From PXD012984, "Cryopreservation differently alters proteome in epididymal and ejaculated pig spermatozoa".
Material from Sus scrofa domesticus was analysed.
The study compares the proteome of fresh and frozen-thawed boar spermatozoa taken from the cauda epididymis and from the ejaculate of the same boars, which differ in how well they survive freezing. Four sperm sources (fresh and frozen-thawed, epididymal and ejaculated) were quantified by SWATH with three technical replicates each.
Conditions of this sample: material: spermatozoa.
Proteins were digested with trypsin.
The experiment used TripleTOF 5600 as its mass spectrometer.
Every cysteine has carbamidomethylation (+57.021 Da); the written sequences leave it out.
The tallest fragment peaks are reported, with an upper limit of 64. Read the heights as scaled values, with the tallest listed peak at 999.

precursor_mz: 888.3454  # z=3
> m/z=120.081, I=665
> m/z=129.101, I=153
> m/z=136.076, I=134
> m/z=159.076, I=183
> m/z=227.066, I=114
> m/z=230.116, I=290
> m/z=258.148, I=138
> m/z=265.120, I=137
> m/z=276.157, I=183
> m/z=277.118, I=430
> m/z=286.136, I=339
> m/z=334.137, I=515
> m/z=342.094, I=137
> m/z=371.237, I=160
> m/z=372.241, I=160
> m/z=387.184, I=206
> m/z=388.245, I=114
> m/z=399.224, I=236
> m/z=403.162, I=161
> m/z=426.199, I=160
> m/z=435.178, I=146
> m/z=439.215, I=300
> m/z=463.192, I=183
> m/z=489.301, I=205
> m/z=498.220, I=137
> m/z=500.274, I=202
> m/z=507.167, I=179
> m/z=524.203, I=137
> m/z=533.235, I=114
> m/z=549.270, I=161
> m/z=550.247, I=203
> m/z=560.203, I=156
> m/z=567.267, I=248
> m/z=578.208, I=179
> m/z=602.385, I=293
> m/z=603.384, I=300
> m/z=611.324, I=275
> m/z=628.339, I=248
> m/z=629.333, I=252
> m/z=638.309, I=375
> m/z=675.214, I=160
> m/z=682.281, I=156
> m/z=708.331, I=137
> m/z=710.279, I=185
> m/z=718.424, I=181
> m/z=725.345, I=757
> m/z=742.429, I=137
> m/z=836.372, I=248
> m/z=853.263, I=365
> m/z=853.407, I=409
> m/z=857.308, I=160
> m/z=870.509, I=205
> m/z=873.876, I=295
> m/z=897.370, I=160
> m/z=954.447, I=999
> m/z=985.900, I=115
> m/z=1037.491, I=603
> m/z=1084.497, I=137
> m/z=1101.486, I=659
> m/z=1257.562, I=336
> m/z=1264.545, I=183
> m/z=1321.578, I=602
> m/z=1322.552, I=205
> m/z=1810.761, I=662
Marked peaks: y2 at 276.157, y3 at 439.215, y4 at 567.267, y5 at 638.309, y6 at 725.345, y7 at 853.407, y8 at 954.447, y9 at 1101.486, y10 at 1264.545, y11 at 1321.578, y16 at 1810.761, y17++ at 985.900, b3 at 334.137, b5 at 578.208, b7 at 853.263, y1-H2O at 129.101, y2-H2O at 258.148, y4-H2O at 549.270, y4-NH3 at 550.247, y6-NH3 at 708.331, y7-NH3 at 836.372, y9-CH4SO at 1037.491, y16-NH3++ at 897.370, b5-H2O at 560.203, b6-H2O at 675.214, a2 at 159.076, FE internal at 277.118, imm F at 120.081, imm Y at 136.076
Proposed peptides:
#1 DAFEDDCPGSTM[Oxidation]GYM[Oxidation]TQSAQYEK (99%)
Chemical formula: C109H159N27O45S3 | Calculated monoisotopic mass: 2662.0146 Da | Precursor error: -0.1 ppm | Intensity explained: 59% | Bonds covered: 14 of 22 | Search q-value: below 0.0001 | Protein match: A-kinase anchoring protein 4 (AKAP4, A0A286ZWH7) | Location: 571-593 | Neutral mass: 2662.014 Da | Stretches of unproven order: D1-F3, E4-D5, P8-M12, E22-K23